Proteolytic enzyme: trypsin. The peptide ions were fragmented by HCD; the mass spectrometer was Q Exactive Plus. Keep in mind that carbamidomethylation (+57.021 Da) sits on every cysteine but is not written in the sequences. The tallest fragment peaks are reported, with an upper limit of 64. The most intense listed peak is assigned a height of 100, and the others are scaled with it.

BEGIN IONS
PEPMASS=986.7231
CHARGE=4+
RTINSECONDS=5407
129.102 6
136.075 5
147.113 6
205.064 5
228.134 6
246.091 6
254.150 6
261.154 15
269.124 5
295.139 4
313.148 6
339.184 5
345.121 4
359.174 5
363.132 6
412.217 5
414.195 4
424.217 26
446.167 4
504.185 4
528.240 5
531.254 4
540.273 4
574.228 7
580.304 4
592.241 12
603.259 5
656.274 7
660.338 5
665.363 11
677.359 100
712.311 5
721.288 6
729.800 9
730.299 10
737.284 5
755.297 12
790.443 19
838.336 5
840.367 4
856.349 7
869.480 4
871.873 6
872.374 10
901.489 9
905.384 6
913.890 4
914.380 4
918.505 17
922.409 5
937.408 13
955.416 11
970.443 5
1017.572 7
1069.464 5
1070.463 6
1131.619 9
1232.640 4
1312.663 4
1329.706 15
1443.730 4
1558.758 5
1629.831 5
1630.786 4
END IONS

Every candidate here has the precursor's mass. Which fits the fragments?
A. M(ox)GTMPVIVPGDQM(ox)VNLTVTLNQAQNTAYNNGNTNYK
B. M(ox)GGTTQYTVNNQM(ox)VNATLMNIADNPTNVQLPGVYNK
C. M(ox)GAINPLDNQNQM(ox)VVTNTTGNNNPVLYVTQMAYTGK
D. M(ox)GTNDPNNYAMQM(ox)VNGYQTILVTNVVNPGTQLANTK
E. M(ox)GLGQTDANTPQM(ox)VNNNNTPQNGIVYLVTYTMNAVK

Option B: M(ox)GGTTQYTVNNQM(ox)VNATLMNIADNPTNVQLPGVYNK.

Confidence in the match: secure
Marked peaks:
- 129.102: y_1-18
- 136.075: immonium Y
- 147.113: y_1
- 205.064: b_2
- 228.134: int(NI)
- 246.091: int(MN)
- 254.150: int(PGV)
- 261.154: y_2
- 295.139: int(NPT-18)
- 313.148: int(NPT)
- 339.184: y_6^2
- 345.121: b_4-18
- 359.174: int(LMN)
- 363.132: b_4
- 412.217: int(PTNV)
- 414.195: int(NIAD)
- 424.217: y_3
- 446.167: b_5-18
- 504.185: int(NNQM(ox))
- 528.240: b_6-64
- 531.254: int(PGVYN)
- 540.273: int(PTNVQ)
- 574.228: b_6-18
- 580.304: y_5
- 592.241: b_6
- 660.338: y_6-17
- 665.363: y_12^2
- 677.359: y_6
- 737.284: b_7-18
- 755.297: b_7
- 790.443: y_7
- 838.336: b_8-18
- 856.349: b_8
- 901.489: y_8-17
- 918.505: y_8
- 937.408: b_9-18
- 955.416: b_9
- 1017.572: y_9
- 1069.464: b_10
- 1070.463: b_10+i
- 1131.619: y_10
- 1232.640: y_11
- 1312.663: y_12-17
- 1329.706: y_12
- 1558.758: y_14
- 1629.831: y_15